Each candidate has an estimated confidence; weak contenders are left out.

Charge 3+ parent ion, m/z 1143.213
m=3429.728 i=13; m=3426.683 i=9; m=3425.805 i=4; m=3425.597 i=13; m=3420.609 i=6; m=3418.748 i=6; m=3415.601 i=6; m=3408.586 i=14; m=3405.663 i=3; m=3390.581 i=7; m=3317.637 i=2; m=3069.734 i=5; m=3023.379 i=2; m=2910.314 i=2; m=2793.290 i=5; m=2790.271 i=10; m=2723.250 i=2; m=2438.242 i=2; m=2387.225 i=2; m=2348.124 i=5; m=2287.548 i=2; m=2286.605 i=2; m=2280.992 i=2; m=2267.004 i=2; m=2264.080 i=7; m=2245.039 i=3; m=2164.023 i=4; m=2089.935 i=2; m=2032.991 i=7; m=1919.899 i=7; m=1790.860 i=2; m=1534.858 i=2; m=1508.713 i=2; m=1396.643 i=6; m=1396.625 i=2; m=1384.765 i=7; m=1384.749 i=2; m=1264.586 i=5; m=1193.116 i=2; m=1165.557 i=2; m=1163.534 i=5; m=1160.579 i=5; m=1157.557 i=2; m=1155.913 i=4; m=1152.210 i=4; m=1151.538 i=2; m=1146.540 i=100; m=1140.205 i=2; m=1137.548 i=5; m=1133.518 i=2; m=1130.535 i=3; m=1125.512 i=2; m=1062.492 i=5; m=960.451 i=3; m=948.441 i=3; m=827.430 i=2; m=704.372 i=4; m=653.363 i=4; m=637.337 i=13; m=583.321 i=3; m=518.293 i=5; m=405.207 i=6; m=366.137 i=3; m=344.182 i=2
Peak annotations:
- y3 +TER, 405.207
- y4 +I, 518.293
- y5 +W, 704.372
- y7 +DE, 948.441
- y8 +N, 1062.492
- y9 +T, 1163.534
- y10 +T, 1264.586
- y12 +LM, 1508.713
- y19, 2267.004
- b6, 637.337
- b17, 1790.860
- b18 +E, 1919.899
- b19 +L, 2032.991
- b20 +M, 2164.023
- b26, 2910.314
- b27 +I, 3023.379
- y5-17^2, 344.182
- b22-18, 2348.124
Leading candidate: GIGFYVPDNVVTNDDLAELMTTNDEWITER, probability 90%
Modified residues: none
Molecular formula: C150H227N37O53S
Calculated mass: 3426.5926 Da
Share of listed intensity explained: 21%
Cleavages seen: 12 of 29
Source protein: Beta-ketoacyl-[acyl-carrier-protein] synthase III (fabH, A0A3M7TEI9)
Neutral mass: 3426.617 Da
Order not fixed by the main ion series: G1-V6, P7-V11, T12-A17, D24-E25, T28-R30

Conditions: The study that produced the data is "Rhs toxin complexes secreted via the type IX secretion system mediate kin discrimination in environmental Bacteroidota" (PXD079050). The sample is from Chryseobacterium nematophagum. Recorded for this sample: material: culture supernatant (secreted proteins); time: overnight culture; extract: TCA precipitation. Protein digestion was performed with trypsin. The instrument in this experiment was timsTOF HT.